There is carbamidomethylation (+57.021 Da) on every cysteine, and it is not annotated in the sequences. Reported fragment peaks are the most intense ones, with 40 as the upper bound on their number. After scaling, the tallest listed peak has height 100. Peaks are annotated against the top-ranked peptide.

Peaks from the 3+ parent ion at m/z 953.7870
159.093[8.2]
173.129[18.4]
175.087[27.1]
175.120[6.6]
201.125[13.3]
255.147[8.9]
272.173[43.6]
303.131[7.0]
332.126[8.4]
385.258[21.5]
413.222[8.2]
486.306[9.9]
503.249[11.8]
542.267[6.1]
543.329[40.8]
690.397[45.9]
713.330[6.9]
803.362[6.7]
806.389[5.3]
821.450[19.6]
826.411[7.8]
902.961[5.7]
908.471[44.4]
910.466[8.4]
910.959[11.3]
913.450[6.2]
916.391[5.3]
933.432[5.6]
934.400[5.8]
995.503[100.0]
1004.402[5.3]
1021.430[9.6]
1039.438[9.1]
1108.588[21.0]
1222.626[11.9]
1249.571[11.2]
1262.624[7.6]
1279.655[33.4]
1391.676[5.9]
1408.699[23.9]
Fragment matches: 175.120: y1 | 272.173: y2 | 385.258: y3 | 486.306: y4 | 543.329: y5 | 690.397: y6 | 908.471: y8 | 995.503: y9 | 1108.588: y10 | 1222.626: y11 | 1279.655: y12 | 1408.699: y13 | 910.959: y16++ | 201.125: b2 | 503.249: b5 | 1039.438: b11 | 1249.571: b13 | 255.147: y2-NH3 | 1262.624: y12-NH3 | 1391.676: y13-NH3 | 803.362: b9-H2O | 934.400: b10-H2O | 1021.430: b11-H2O | 173.129: a2 | 303.131: int. SNT | 332.126: int. W(ox)E | 413.222: int. PLW(ox) | 542.267: int. PLW(ox)E | 713.330: int. PLW(ox)EGN | 159.093: immonium W
Potential peptides:
1) SISNTSSGSMSPLW(ox)EGNLSSMFGTLPR - moderate
2) SISNTSSGSM(ox)SPLWEGNLSSMFGTLPR - very weak
Organism: Homo sapiens | Neutral mass: 2858.339 Da

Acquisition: Biological source: Homo sapiens. Digested with trypsin. Precursor fragmentation: HCD.